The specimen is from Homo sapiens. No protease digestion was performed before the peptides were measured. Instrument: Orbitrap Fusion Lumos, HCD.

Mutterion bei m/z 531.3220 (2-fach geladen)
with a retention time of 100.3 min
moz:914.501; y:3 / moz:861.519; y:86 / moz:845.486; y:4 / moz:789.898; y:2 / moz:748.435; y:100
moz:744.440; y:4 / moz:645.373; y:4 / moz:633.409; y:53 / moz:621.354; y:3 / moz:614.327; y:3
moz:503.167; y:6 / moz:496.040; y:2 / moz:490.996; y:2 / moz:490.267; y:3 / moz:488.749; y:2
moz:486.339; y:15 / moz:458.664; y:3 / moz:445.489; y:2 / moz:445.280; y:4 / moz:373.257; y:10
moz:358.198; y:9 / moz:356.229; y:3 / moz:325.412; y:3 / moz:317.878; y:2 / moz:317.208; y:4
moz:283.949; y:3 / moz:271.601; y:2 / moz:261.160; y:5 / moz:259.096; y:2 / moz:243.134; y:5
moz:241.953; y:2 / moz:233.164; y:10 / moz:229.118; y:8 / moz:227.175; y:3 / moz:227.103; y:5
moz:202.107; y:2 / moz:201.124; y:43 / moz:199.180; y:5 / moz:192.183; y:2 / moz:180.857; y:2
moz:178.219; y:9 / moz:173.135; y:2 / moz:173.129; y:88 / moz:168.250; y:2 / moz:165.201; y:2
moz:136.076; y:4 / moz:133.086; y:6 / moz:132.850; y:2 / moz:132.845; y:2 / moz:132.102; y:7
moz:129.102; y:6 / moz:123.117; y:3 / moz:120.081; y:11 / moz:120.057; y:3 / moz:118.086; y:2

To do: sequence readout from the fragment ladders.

The precursor sits at m/z 531.3220 with charge 2+, so the neutral mass is 1060.629 Da.

Beginning at water plus a proton (19.018), read the y ions from the C-terminus:
y1 118.086: +99.068 = V
y3 373.257: +255.171 = tentatively R + V, order unknown
y4 486.339: +113.082 = L/I
y5 633.409: +147.070 = F
y6 748.435: +115.026 = D
y7 861.519: +113.084 = L/I
MH+ - last y ion: 200.12 = tentatively L/I + S, or T + V, order unknown

Here is the b series, read from the N-terminus and starting from a proton (1.007):
b2 201.124: +200.117 = tentatively L/I + S, or T + V, order unknown
b(n) 845.486: +644.362 = an open gap
Gap between the last b ion and the whole peptide (MH+, less water): 198.14 = perhaps V + V

The complement of y 373.257 lies 156.10 from b 845.486: R
The complement of y 118.086 lies 99.07 from b 845.486: V

These singly charged ions give only part of the sequence: [200.117]LDFLRVV. Mass does not tell L from I, so L stands for either.

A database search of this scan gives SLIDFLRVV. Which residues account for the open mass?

SL weighs 200.116, for the gap of 200.117.
Calculated mass 1060.628 Da; observed 1060.629 Da.

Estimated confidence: 99%
Assignments: 118.086 = y1; 120.081 = F immonium; 173.129 = a2; 199.180 = internal-LI-CO; 201.124 = b2; 227.175 = internal-LI; 229.118 = internal-ID; 233.164 = internal-FL-CO; 261.160 = internal-FL; 317.208 = y5++; 356.229 = y3-NH3; 373.257 = y3; 486.339 = y4; 633.409 = y5; 748.435 = y6; 845.486 = b7; 861.519 = y7